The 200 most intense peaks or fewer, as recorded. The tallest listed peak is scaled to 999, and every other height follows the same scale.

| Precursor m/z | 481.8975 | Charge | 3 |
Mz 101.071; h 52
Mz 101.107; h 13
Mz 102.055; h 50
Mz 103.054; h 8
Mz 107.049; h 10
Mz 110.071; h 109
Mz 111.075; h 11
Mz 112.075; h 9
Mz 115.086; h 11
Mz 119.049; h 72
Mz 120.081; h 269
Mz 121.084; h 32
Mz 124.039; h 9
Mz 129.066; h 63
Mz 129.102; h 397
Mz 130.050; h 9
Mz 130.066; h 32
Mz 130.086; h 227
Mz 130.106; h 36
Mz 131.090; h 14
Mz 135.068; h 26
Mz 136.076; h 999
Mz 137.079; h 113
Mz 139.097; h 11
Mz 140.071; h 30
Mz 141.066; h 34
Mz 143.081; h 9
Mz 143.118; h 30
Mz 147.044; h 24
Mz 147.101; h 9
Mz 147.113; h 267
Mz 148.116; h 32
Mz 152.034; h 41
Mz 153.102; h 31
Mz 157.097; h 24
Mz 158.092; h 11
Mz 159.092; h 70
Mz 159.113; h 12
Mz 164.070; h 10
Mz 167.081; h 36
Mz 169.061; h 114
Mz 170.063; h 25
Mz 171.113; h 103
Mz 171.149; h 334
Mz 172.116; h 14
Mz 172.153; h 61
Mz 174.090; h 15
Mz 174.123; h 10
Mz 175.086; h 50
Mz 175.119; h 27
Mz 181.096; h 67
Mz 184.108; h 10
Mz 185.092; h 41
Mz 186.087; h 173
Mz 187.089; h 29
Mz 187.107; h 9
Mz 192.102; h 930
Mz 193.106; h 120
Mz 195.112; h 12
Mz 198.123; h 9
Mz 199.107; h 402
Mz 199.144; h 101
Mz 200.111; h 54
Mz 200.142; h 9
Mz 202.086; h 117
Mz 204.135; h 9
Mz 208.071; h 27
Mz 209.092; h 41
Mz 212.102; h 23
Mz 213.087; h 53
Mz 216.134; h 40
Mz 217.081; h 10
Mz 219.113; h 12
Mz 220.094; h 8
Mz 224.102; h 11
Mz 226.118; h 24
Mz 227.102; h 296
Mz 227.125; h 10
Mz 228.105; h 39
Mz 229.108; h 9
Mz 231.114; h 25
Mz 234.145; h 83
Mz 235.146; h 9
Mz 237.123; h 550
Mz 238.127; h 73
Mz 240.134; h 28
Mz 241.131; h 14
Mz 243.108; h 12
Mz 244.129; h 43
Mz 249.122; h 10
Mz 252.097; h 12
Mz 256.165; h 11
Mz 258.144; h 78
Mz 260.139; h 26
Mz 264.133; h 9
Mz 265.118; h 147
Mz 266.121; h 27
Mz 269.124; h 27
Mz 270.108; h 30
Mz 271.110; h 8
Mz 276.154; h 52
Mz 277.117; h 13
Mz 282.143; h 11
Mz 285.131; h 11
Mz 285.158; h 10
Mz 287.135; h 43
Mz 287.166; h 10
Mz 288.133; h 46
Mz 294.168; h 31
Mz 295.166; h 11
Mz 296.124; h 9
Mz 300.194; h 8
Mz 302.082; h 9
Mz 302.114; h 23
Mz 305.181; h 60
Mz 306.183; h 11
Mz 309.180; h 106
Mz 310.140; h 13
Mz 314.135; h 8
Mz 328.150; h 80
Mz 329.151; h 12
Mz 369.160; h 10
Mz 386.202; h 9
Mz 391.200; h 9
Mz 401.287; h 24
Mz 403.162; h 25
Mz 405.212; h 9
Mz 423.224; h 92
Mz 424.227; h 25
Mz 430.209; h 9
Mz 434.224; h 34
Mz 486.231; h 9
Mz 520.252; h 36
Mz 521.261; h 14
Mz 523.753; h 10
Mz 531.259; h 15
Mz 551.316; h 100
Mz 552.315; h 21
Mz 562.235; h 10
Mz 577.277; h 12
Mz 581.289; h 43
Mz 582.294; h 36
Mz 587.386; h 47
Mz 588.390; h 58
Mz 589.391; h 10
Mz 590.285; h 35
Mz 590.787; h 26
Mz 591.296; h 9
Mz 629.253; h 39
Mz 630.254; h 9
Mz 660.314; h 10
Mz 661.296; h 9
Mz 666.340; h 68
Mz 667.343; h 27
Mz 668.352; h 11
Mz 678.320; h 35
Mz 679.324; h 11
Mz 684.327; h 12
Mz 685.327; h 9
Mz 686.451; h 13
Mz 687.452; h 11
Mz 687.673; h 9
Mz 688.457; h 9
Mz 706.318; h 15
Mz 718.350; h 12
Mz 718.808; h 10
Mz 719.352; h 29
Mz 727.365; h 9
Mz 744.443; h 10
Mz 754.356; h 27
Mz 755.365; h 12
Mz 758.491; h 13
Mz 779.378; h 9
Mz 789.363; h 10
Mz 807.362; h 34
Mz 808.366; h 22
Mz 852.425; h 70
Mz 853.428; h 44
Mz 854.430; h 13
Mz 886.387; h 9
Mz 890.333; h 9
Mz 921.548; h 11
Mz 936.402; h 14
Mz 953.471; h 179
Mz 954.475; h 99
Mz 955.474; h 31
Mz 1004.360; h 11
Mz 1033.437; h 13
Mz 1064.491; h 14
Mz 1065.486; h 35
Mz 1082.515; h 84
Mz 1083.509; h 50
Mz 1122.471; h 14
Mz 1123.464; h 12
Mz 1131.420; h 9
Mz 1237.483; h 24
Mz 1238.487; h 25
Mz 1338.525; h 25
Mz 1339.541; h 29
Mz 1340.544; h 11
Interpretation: YTPETWDKFEK
Probability correct: 99%
Monoisotopic mass: 1442.6718 Da
Intensity explained: 44%
Cleavages seen: 9 of 10
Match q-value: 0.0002
Neutral mass: 1442.671 Da
Order taken from the database: Y1-T2
Peak labels: 101.107 -> immonium K; 102.055 -> immonium E; 120.081 -> immonium F; 121.084 -> immonium F 13C; 129.102 -> y1-H2O; 130.066 -> y2-NH3++; 130.086 -> y1-NH3; 131.090 -> y1-NH3 13C; 136.076 -> immonium Y; 137.079 -> immonium Y 13C; 147.113 -> y1; 148.116 -> y1 13C; 159.092 -> immonium W; 237.123 -> a2; 238.127 -> a2 13C; 258.144 -> y2-H2O; 265.118 -> b2; 266.121 -> b2 13C; 276.154 -> y2; 310.140 -> int TPE-H2O; 328.150 -> int TPE; 329.151 -> int TPE 13C; 391.200 -> int DKF; 403.162 -> int TWD; 405.212 -> y3-H2O; 423.224 -> y3; 424.227 -> y3 13C; 430.209 -> int WDK; 531.259 -> int TWDK; 551.316 -> y4; 552.315 -> y4 13C; 577.277 -> int WDKF; 590.285 -> y9++; 590.787 -> y9++ 13C; 629.253 -> int PETWD; 630.254 -> int PETWD 13C; 666.340 -> y5; 667.343 -> y5 13C; 668.352 -> y5 13C2; 852.425 -> y6; 853.428 -> y6 13C; 854.430 -> y6 13C2; 953.471 -> y7; 954.475 -> y7 13C; 955.474 -> y7 13C2; 1065.486 -> y8-NH3; 1082.515 -> y8; 1083.509 -> y8 13C

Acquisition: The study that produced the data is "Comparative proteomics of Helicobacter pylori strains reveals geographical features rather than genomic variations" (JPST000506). Sample conditions: organism: Helicobacter pylori. Protease: trypsin.